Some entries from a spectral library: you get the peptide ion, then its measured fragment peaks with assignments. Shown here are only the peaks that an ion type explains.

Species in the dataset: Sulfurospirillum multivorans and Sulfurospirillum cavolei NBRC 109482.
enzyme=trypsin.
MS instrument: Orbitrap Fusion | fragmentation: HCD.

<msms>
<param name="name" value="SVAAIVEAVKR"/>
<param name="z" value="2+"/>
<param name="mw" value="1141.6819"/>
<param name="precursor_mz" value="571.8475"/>
<masses>956.59 885.55 814.51 723.40 701.43 652.37 602.36 563.33 528.33 478.80 473.32 443.28 442.27 424.26 414.27 407.76 402.28 355.23 351.22 329.18 311.17 303.21 301.19 258.14 256.17 187.11 175.12 159.11 143.08</masses>
<heights>75 37 56 6 100 3 44 19 3 48 19 16 7 7 4 11 5 3 7 50 8 4 7 50 8 48 16 67 3</heights>
<annotation>"y9+" "y8+" "y7+" "b8-H2O+" "y6+" "b7-H2O+" "y5+" "parent-NH3++" "y10++" "y9++" "y4+" "y8++" "b5+" "b5-H2O+" "a5+" "y7++" "y3+" "internal VAAI" "y6++" "b4+" "b4-H2O+" "y2+" "a4+" "b3+" "internal AAI" "b2+" "y1+" "a2+" "internal AA"</annotation>
</msms>
Estimated probability: 0.99

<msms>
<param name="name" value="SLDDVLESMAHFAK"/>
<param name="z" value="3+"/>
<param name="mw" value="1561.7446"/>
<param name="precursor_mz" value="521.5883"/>
<masses>1033.51 1015.51 920.43 902.42 791.39 704.36 681.82 624.31 573.32 566.80 517.26 502.28 460.72 451.71 443.21 431.18 365.22 356.17 344.15 330.13 316.15 285.13 243.13 231.06 229.12 218.15 215.14 215.10 213.16 203.07 201.12 187.11 185.16 173.13 147.11 130.09 129.10 120.08 110.07</masses>
<heights>21 2 31 6 26 6 8 2 8 3 7 8 2 3 4 3 6 2 2 25 3 2 5 11 2 4 4 4 2 2 18 4 4 100 6 3 6 4 3</heights>
<annotation>"y9+" "y9-H2O+" "y8+" "y8-H2O+" "y7+" "y6+" "y12++" "y11++" "y5+" "y10++" "y9++" "y4+" "y8++" "y8-H2O++" "internal LDDV" "b4+" "y3+" "internal AHF" "internal LDD" "internal DDV" "b3+" "internal HF" "internal LE" "internal DD" "internal LD" "y2+" "internal LE-CO" "internal DV" "internal VL" "internal DD-CO" "b2+" "internal DV-CO" "internal VL-CO" "a2+" "y1+" "y1-NH3+" "y1-H2O+" "Imm-F" "Imm-H"</annotation>
</msms>
Estimated probability: 0.99